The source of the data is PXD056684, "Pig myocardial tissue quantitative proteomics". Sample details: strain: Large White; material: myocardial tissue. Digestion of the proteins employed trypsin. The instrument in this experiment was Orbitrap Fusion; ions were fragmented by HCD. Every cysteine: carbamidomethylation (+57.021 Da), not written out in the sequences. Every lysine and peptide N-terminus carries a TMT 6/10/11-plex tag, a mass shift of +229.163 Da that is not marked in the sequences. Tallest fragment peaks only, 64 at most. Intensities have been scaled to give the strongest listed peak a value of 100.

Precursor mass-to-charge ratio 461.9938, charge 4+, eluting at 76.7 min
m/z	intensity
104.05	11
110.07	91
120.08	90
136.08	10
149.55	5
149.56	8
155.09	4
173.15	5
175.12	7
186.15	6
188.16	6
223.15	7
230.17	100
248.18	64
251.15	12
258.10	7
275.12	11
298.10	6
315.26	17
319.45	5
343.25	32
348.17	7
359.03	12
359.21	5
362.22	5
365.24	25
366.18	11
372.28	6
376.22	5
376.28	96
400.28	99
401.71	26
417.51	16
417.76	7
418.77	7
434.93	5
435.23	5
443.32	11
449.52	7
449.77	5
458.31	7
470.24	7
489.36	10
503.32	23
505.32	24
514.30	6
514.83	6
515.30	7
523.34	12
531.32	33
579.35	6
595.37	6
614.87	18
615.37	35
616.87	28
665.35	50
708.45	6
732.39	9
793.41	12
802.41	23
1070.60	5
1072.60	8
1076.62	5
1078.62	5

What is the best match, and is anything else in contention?
1. LGMFDLHHCEK, 99%

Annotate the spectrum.
104.05 imm(M)
110.07 imm(H)
120.08 imm(F)
223.15 LH-CO internal
230.17 whole tag
251.15 LH internal
275.12 HH internal
298.10 HC internal
315.26 a1
343.25 b1
366.18 DLH internal
372.28 a2
376.28 y1
400.28 b2
401.71 y4^2
470.24 y5^2
503.32 a3
505.32 y2
531.32 b3
665.35 y3
793.41 b5
802.41 y4

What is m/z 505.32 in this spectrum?
m/z 505.32 is y2: the last 2 residues (EK), charge 1+.